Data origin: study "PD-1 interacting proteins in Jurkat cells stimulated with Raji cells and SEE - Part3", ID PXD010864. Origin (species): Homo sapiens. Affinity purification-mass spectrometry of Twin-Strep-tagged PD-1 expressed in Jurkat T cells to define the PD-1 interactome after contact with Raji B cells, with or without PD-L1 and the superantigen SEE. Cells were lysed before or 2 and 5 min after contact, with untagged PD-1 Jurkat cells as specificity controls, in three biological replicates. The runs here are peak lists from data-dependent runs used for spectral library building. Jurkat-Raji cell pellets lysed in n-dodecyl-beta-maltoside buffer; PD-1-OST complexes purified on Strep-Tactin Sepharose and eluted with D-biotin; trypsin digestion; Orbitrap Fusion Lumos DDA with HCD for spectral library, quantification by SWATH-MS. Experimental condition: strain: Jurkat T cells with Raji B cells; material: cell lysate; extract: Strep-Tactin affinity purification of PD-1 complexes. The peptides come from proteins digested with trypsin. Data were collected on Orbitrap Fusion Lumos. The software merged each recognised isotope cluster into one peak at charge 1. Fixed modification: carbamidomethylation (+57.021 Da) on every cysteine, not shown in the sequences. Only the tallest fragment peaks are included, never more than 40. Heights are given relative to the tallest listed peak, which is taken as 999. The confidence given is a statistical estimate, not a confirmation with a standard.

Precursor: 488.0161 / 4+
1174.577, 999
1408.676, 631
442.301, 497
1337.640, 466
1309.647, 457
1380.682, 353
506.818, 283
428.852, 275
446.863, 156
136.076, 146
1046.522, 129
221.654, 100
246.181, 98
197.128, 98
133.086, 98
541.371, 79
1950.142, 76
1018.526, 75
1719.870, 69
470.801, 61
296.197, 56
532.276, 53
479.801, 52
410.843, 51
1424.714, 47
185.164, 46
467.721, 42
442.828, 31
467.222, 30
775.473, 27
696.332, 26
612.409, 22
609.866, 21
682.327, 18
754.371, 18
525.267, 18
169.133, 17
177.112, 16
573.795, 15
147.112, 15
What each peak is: {"imm. Y": 136.076, "y1": 147.112, "int VP-CO": 169.133, "a2": 185.164, "int VP": 197.128, "y4++": 221.654, "y2": 246.181, "int VPV": 296.197, "y4": 442.301, "y5": 541.371, "y6": 612.409, "y7": 775.473, "a10": 1018.526, "b10": 1046.522, "b11": 1174.577, "a12": 1309.647, "b12": 1337.640, "a13": 1380.682, "b13": 1408.676, "y13": 1424.714, "y16-NH3": 1719.870}
Sequence: VLQALGSEPIQYAVPVVK and a calcium ion in place of two protons (+37.947 Da), position not fixed by the fragments, 40%
Precursor neutral mass: 1948.035 Da